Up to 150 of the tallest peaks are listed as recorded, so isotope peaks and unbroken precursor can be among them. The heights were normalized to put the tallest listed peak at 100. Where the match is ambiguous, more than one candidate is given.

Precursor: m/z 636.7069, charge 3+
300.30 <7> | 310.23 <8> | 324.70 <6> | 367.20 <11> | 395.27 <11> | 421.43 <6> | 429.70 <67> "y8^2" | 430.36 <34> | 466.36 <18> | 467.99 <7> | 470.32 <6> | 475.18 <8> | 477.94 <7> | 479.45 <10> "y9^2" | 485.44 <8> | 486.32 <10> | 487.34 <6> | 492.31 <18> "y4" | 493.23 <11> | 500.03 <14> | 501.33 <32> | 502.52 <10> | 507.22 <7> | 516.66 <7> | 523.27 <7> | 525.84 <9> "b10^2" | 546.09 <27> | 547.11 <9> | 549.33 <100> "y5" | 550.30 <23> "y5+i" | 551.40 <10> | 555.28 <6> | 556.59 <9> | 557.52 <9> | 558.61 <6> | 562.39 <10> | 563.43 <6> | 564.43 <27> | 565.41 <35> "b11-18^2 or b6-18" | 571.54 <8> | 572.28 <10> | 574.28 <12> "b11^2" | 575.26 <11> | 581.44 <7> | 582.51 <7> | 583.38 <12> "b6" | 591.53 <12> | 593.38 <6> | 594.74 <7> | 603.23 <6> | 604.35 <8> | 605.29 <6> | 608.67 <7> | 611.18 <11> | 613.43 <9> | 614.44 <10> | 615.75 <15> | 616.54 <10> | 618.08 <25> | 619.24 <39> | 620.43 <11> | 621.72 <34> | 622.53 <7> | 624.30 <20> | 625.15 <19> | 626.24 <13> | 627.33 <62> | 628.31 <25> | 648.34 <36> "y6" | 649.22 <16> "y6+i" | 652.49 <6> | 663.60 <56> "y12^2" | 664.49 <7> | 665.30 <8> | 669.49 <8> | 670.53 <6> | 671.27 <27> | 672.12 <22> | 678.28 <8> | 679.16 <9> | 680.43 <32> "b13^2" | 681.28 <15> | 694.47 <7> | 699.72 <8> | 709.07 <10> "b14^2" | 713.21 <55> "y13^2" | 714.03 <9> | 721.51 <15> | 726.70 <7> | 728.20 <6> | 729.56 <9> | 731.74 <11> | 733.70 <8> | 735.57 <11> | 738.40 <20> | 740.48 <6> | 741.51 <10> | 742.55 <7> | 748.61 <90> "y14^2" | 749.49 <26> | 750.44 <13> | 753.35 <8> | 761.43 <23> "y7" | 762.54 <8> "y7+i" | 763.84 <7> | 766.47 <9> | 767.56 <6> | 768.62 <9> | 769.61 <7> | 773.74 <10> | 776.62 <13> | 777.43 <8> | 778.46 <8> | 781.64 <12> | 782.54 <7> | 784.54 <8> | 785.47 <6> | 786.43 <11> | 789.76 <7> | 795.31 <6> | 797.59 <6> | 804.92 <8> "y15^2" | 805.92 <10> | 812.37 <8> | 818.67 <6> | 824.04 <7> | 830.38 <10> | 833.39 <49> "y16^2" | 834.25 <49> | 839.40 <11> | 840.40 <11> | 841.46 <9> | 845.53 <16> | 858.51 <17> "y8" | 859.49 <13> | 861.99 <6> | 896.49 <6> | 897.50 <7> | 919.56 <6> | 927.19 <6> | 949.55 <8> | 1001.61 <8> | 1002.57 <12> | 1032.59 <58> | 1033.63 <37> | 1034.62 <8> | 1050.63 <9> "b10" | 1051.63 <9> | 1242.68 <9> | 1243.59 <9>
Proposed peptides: {"ELGLAVRPDVPLVGFIGR": 0.99}
PTMs: none | Molecular formula: C88H146N24O23 | Precursor error: -0.2 ppm | Matched intensity: 31% | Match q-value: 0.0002 | From protein: starch synthase (KP509_29G059400, A0A8T2R915) | Protein positions: 434-451 | Precursor neutral mass: 1907.099 Da

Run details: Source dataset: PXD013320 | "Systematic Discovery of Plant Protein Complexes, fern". The specimen is from Ceratopteris richardii. Peptides were generated by digestion with trypsin. The measurements were made on Orbitrap Fusion. The fragment scans are low resolution (about ±0.5 m/z).